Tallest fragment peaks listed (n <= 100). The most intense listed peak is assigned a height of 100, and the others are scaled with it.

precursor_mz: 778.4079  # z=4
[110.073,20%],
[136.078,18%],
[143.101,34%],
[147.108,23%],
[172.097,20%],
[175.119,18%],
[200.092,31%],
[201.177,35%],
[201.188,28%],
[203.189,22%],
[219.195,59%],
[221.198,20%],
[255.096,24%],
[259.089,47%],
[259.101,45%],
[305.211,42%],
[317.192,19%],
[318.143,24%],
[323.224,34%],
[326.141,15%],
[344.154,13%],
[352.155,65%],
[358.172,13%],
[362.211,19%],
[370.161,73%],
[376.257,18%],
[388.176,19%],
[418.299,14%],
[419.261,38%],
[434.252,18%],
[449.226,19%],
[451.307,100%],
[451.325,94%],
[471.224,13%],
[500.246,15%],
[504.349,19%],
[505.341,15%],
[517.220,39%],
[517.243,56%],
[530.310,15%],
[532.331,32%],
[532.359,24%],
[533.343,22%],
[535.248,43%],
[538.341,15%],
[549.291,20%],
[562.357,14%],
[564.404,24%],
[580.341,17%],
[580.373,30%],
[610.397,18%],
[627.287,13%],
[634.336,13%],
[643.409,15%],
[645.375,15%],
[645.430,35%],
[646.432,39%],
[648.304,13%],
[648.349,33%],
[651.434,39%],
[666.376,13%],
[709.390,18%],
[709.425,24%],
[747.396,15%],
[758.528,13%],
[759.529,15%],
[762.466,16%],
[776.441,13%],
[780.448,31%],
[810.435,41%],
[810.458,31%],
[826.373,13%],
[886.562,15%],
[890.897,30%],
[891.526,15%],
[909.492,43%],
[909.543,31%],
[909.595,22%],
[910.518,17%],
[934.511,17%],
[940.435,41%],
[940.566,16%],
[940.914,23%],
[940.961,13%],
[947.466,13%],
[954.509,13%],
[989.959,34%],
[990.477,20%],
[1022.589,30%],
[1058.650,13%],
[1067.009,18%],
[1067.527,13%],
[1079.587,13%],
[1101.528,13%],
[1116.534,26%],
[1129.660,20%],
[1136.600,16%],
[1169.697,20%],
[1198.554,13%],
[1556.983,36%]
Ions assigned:
mz,ion
451.325,y1
305.211,whole tag
940.435,b14 2+
651.434,y3
989.959,b15 2+
890.897,b13 2+
1116.534,b18 2+
564.404,y2
110.073,immonium H
549.291,b2
136.078,immonium Y
434.252,b1
1067.009,b17 2+
762.466,y4-H2O
826.373,b12 2+
Peptide candidates:
1. [iTRAQ8plex]-EN[Deamidated]TEGEYSGLEHEVVPGVVESLK[iTRAQ8plex]	0.95
Chemical formula: C122[13C]14H216N32[15N]2O48 | Calculated mass: 3109.5917 Da | Bond coverage: 11 of 22 | Neutral mass: 3109.602 Da | Stretches of unproven order: T3-H12, P16-G17, V19-E20

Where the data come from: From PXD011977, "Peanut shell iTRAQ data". organism=Arachis hypogaea. Sample details: run type: fraction series; material: shell; extract: high-pH reversed-phase peptide fraction; itraq channels: mixed treatment conditions. Proteins were subjected to digestion with trypsin. Which instrument? TripleTOF 5600.